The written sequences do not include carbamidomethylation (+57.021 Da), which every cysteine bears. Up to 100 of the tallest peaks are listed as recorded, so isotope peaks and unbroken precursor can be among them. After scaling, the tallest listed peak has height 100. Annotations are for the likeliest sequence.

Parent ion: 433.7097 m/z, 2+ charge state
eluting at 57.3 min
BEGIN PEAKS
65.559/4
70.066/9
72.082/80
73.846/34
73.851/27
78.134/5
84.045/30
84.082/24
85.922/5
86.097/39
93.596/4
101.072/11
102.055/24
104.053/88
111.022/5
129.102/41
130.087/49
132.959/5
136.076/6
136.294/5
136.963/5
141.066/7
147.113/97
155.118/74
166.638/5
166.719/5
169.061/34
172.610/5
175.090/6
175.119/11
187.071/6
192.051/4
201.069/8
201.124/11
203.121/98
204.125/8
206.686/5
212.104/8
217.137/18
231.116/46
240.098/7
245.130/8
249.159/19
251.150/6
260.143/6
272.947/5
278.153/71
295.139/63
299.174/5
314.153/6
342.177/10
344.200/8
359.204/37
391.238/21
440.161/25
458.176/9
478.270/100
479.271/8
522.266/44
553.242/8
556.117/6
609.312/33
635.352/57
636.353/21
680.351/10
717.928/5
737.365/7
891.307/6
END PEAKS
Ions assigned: 84.05 (immonium E-H2O), 84.08 (immonium K-NH3), 86.10 (immonium L/I), 102.06 (a1), 104.05 (immonium M), 129.10 (y1-H2O), 130.09 (y1-NH3), 147.11 (y1), 169.06 (b2-H2O), 187.07 (b2), 240.10 (b3-H2O), 260.14 (y2-H2O), 278.15 (y2), 391.24 (y3), 458.18 (b5-H2O), 478.27 (y4), 479.27 (y4 iso1), 609.31 (y5), 680.35 (y6), 737.37 (y7)
Possible peptides:
* EGAMSLMK, 0.99
Modified residues: none
Calculated monoisotopic mass: 865.4038 Da
Share of listed intensity explained: 45%
Order not fixed by the main ion series: none

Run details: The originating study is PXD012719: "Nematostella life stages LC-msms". Species: Nematostella vectensis. The proteins underwent trypsin digestion. MS instrument: Q Exactive | fragmentation: HCD.